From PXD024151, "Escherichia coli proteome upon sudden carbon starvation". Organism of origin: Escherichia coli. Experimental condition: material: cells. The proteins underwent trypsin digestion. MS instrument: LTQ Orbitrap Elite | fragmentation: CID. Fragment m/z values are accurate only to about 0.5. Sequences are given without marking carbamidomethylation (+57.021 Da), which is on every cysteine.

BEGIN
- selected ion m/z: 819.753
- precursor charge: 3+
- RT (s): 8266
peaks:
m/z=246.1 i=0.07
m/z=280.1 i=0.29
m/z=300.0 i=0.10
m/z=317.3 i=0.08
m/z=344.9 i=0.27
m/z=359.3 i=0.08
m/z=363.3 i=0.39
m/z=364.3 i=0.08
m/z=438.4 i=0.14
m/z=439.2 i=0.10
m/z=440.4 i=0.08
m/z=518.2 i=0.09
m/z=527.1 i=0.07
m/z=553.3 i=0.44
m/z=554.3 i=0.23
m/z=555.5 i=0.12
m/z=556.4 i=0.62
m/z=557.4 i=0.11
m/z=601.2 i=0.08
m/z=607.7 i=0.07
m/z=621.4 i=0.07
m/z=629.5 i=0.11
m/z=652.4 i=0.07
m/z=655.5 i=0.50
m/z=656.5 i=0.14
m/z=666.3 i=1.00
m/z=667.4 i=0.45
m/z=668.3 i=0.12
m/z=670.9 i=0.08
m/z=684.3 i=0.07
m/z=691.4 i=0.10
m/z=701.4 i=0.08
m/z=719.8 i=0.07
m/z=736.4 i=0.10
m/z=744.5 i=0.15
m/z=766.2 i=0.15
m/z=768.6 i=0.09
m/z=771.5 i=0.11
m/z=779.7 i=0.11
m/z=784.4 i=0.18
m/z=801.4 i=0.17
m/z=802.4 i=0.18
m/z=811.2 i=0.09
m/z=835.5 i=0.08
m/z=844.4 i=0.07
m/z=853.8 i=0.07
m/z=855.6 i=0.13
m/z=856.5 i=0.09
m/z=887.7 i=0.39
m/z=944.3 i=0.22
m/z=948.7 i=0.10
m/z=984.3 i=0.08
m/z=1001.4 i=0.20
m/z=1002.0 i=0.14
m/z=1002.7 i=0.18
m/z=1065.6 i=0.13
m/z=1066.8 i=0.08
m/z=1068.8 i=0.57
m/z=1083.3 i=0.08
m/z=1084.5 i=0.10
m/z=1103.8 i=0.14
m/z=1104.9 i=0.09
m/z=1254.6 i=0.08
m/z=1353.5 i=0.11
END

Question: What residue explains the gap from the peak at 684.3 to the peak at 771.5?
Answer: Observed 87.2, residue mass 87.0, matched to serine (S).

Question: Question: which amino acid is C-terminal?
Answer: R, that is, arginine.

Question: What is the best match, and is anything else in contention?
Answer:
1. EPVMNLSESEVQEQLDNLVKR (confidence 0.99)

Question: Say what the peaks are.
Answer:
666.3,b6-H2O
667.4,b6-H2O M+1
553.3,b5-H2O
887.7,y15 2+
944.3,y16 2+
1001.4,y17 2+
744.5,y6
629.5,y5
771.5,b7
779.7,y13 2+
736.4,y12 2+
684.3,b6
844.4,y14 2+

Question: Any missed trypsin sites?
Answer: 1, C-terminal to K20.

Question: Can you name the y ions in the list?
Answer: y5, y6, y12, y13, y14, y15, y16 and y17.

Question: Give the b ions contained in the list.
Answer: b6 and b7.